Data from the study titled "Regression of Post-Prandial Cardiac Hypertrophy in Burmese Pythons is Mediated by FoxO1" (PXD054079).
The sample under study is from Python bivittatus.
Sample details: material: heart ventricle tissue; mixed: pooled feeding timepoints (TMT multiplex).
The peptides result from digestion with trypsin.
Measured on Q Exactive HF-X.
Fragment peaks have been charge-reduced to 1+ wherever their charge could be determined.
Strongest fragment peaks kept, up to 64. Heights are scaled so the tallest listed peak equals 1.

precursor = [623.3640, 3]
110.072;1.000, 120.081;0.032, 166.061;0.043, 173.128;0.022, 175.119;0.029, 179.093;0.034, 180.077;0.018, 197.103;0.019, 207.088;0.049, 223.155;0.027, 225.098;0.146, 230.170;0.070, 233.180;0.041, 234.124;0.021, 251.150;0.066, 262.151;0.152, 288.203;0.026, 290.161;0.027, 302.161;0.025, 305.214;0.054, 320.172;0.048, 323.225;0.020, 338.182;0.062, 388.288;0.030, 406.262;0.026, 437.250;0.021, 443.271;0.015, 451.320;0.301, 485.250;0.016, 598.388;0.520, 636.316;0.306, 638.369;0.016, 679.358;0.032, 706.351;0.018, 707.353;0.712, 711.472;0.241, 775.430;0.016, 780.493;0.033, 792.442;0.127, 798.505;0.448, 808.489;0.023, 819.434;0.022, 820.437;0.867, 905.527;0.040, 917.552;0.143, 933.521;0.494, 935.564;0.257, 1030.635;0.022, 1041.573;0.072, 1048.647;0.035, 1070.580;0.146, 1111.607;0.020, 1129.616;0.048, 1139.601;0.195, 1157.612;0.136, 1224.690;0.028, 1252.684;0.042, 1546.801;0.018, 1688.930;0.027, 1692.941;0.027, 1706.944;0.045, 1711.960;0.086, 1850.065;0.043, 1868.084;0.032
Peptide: [+304.2071]-TDDAIIHSIFK[+304.2071] (0.99)
Precursor error: +0.1 ppm | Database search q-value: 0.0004 | Protein: Transportin-3 (TNPO3, A0A9F5JAZ2) | Species: Python bivittatus | Precursor neutral mass: 1867.070 Da | Order not fixed by the main ion series: none
Assignments:
110.072;1.000 = imm(H), 120.081;0.032 = imm(F), 166.061;0.043 = n/a, 173.128;0.022 = n/a, 175.119;0.029 = n/a, 179.093;0.034 = n/a, 180.077;0.018 = n/a, 197.103;0.019 = int(HS-CO), 207.088;0.049 = int(HS-H2O), 223.155;0.027 = int(IH-CO), 225.098;0.146 = int(HS), 230.170;0.070 = n/a, 233.180;0.041 = n/a, 234.124;0.021 = n/a, 251.150;0.066 = int(IH), 262.151;0.152 = n/a, 288.203;0.026 = n/a, 290.161;0.027 = n/a, 302.161;0.025 = n/a, 305.214;0.054 = tag ion, 320.172;0.048 = int(IHS-H2O), 323.225;0.020 = n/a, 338.182;0.062 = int(IHS), 388.288;0.030 = n/a, 406.262;0.026 = b1, 437.250;0.021 = n/a, 443.271;0.015 = n/a, 451.320;0.301 = y1, 485.250;0.016 = int(HSIF), 598.388;0.520 = y2, 636.316;0.306 = b3, 638.369;0.016 = n/a, 679.358;0.032 = a4, 706.351;0.018 = n/a, 707.353;0.712 = b4, 711.472;0.241 = y3, 775.430;0.016 = n/a, 780.493;0.033 = y4-H2O, 792.442;0.127 = a5, 798.505;0.448 = y4, 808.489;0.023 = n/a, 819.434;0.022 = n/a, 820.437;0.867 = b5, 905.527;0.040 = a6, 917.552;0.143 = y5-H2O, 933.521;0.494 = b6, 935.564;0.257 = y5, 1030.635;0.022 = y6-H2O, 1041.573;0.072 = n/a, 1048.647;0.035 = y6, 1070.580;0.146 = b7, 1111.607;0.020 = n/a, 1129.616;0.048 = a8, 1139.601;0.195 = b8-H2O, 1157.612;0.136 = b8, 1224.690;0.028 = n/a, 1252.684;0.042 = b9-H2O, 1546.801;0.018 = n/a, 1688.930;0.027 = n/a, 1692.941;0.027 = n/a, 1706.944;0.045 = n/a, 1711.960;0.086 = n/a, 1850.065;0.043 = n/a, 1868.084;0.032 = p